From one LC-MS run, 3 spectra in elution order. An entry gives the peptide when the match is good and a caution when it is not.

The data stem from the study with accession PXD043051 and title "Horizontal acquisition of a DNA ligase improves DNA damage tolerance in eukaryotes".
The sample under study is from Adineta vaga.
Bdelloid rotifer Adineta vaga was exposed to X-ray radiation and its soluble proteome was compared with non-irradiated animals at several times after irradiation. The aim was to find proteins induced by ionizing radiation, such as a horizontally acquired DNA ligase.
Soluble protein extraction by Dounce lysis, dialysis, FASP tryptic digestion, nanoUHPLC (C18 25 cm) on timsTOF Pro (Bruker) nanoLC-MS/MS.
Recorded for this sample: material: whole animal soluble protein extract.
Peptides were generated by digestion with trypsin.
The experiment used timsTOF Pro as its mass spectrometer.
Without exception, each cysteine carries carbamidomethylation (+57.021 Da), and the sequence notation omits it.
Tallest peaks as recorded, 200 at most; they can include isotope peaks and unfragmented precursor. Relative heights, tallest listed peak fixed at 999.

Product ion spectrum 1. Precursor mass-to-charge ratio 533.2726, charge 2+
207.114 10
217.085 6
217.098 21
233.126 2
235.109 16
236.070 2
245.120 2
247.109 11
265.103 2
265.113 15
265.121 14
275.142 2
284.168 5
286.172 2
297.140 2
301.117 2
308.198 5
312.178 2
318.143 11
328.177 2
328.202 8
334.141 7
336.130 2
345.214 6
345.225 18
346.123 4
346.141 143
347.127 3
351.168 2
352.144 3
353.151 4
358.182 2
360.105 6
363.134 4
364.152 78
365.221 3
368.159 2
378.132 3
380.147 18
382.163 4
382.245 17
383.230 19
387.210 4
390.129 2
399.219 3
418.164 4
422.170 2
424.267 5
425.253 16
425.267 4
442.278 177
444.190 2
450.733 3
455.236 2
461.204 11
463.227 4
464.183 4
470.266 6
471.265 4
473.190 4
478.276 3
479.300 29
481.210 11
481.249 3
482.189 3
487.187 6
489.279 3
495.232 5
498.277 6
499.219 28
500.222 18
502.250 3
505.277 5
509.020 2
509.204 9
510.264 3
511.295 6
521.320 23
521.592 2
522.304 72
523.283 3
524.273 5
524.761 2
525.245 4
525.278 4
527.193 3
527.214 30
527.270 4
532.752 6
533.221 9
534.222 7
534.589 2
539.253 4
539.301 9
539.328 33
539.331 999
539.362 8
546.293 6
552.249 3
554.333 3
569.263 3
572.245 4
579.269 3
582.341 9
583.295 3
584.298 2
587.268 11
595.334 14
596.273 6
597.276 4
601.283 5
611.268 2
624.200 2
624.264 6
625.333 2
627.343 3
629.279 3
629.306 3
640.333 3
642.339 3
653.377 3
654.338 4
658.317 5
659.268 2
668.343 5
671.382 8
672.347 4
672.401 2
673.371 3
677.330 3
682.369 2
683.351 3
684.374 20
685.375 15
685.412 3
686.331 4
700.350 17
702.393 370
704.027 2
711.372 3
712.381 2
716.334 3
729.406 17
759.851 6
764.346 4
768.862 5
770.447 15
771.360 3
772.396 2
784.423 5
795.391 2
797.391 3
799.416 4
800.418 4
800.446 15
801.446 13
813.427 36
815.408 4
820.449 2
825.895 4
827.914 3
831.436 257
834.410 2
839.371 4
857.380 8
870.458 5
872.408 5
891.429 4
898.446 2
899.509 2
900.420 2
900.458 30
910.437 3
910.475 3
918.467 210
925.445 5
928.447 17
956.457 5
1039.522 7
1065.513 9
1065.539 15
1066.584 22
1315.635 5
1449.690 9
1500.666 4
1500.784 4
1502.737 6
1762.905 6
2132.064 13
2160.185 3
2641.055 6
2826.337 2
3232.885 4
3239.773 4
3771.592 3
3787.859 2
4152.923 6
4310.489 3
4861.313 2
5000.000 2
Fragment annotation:
| m/z | ion |
|---|---|
| 539.33 | y5 |
| 702.39 | y6 |
| 831.44 | y7 |
| 918.47 | y8 |
| 442.28 | y4 |
| 346.14 | b3-H2O |
| 364.15 | b3 |
| 522.30 | y5-NH3 |
| 813.43 | y7-H2O |
| 527.21 | b4 |
| 900.46 | y8-H2O |
| 499.22 | a4 |
| 217.10 | b2-H2O |
| 500.22 | a4 M+1 |
| 380.15 | internal-SEY |
| 345.23 | y3 |
| 425.25 | y4-NH3 |
| 235.11 | b2 |
| 1065.54 | parent |
| 207.11 | a2 |
| 509.20 | b4-H2O |
| 328.20 | y3-NH3 |
| 624.26 | b5 |
| 596.27 | a5 |
| 308.20 | internal-PPL |
| 424.27 | y4-H2O |
| 471.27 | internal-YPPL |
| 891.43 | b8 |
| 597.28 | a5 M+1 |
| 365.22 | internal-PPLG |
| 450.73 | y8-H2O^2 |
| 524.76 | parent-NH3^2 |
| 834.41 | b7 |
Call: FSEYPPLGR (0.98)
Calculated mass: 1064.5291 Da
Error: +1.5 ppm
Measured neutral mass: 1064.531 Da

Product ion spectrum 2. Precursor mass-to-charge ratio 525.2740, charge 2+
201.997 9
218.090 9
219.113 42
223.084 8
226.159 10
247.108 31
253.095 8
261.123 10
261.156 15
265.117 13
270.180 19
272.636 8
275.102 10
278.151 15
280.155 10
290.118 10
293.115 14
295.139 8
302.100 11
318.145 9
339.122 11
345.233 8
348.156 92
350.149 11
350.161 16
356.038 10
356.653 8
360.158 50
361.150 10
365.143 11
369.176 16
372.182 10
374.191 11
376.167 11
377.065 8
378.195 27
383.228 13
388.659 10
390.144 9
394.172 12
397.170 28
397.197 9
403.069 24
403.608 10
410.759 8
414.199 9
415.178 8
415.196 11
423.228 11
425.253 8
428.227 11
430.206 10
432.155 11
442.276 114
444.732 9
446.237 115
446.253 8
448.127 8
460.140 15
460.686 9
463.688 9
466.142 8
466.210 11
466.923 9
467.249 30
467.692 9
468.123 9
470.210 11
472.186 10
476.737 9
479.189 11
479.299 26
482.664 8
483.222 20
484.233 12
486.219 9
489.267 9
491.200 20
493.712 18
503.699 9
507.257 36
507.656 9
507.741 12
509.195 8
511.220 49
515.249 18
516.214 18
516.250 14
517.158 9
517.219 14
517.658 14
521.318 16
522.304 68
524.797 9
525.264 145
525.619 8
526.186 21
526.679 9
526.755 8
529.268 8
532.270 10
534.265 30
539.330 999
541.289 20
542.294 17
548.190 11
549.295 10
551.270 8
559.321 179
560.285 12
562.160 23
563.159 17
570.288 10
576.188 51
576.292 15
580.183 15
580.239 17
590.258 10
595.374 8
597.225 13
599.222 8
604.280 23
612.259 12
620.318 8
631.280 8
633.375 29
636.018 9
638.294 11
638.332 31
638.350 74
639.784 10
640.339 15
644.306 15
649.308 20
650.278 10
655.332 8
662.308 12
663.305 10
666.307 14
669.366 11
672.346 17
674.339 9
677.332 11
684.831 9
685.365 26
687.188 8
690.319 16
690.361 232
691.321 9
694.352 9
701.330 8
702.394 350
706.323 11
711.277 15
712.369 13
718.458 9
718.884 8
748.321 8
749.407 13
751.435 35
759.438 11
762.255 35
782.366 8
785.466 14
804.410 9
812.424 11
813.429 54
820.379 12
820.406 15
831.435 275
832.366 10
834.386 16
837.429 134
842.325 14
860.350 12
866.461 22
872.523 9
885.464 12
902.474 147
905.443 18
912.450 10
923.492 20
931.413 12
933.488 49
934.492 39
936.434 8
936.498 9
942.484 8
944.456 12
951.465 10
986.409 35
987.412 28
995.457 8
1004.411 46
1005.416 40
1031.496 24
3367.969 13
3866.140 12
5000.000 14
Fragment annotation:
| m/z | ion |
|---|---|
| 539.33 | y5 |
| 702.39 | y6 |
| 831.44 | y7 |
| 902.47 | y8 |
| 442.28 | y4 |
| 348.16 | b3 |
| 522.30 | y5-NH3 |
| 813.43 | y7-H2O |
| 511.22 | b4 |
| 219.11 | b2 |
| 685.37 | y6-NH3 |
| 483.22 | a4 |
| 293.12 | internal-EY |
| 265.12 | internal-EY-CO |
| 590.26 | b5-H2O |
| 261.12 | internal-YP |
| 275.10 | internal-EY-H2O |
| 425.25 | y4-NH3 |
Call: FAEYPPLGR (0.95)
Calculated mass: 1048.5342 Da
Error: -0.7 ppm
Measured neutral mass: 1048.533 Da

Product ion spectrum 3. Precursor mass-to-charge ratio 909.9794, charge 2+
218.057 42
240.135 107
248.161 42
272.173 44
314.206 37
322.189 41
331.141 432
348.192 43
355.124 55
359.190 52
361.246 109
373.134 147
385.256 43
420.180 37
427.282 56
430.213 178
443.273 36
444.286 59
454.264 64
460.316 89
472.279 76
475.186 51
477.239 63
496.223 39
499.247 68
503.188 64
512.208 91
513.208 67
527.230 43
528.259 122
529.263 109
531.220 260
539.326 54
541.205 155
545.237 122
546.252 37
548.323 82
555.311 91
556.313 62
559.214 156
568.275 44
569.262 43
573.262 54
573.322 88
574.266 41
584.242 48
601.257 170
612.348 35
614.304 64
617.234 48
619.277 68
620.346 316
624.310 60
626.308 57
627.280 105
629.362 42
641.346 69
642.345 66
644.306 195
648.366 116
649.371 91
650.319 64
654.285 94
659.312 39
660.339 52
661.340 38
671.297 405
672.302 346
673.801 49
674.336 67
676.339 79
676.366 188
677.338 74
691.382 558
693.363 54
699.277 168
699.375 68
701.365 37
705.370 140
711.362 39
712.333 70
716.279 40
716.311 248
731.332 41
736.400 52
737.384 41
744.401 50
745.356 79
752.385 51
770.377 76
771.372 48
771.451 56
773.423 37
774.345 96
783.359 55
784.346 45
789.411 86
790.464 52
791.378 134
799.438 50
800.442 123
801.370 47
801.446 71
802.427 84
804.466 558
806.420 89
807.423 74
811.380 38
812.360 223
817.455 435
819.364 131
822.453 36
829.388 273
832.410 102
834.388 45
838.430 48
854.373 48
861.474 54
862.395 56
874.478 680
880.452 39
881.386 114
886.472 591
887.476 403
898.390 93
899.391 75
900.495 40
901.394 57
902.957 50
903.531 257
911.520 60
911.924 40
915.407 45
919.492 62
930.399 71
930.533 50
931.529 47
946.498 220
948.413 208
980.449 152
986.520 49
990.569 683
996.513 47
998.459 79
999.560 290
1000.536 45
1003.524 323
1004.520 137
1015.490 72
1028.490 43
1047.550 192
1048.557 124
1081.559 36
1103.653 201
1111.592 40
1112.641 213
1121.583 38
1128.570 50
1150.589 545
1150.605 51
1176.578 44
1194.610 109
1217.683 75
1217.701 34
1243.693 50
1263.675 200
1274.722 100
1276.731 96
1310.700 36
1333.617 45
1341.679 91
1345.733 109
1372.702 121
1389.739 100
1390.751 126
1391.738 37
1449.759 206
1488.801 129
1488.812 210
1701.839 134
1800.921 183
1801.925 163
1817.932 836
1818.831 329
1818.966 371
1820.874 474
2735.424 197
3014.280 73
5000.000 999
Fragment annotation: no assignments
Call: no confident match
Measured neutral mass: 1817.944 Da